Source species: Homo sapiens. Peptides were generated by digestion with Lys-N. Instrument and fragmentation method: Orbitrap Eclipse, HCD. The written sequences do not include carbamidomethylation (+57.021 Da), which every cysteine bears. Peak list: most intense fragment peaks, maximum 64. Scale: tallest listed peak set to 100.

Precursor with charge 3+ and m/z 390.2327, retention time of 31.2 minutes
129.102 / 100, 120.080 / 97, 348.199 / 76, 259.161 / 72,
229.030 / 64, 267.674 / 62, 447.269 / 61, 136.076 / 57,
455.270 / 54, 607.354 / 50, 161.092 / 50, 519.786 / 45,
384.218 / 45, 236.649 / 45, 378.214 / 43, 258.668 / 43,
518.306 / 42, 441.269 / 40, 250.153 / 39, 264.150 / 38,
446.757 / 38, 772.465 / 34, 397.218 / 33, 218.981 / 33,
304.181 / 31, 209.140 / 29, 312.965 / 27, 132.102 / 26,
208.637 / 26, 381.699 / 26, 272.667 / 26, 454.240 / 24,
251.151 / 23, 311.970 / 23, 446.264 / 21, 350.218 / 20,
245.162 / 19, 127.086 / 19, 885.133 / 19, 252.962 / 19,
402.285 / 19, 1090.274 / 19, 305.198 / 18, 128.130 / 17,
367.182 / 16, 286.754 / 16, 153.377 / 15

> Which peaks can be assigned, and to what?
y2 +AA at 161.092, y4 +HV at 397.218, y6 +PL at 607.354, y6(2+) at 304.181, b2(2+) +KK at 129.102, b7 at 772.465, b8(2+) +H at 455.270, b5-H2O(2+) at 272.667, b8-H2O(2+) at 446.264, b8-NH3(2+) at 446.757, internal PLH at 348.199, internal LHV at 350.218, internal PLHV at 447.269, internal PLHVA at 518.306, immonium F at 120.080

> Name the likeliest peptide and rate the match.
KKGFTPLHVAA
How sure: near certain
Lower-ranked matches: none close

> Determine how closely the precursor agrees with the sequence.
Taking 390.2328 as the calculated m/z, the error equals -0.1 ppm.

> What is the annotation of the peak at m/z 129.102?
m/z 129.102, ion b2(2+), the first 2 residues (KK), charge 2+.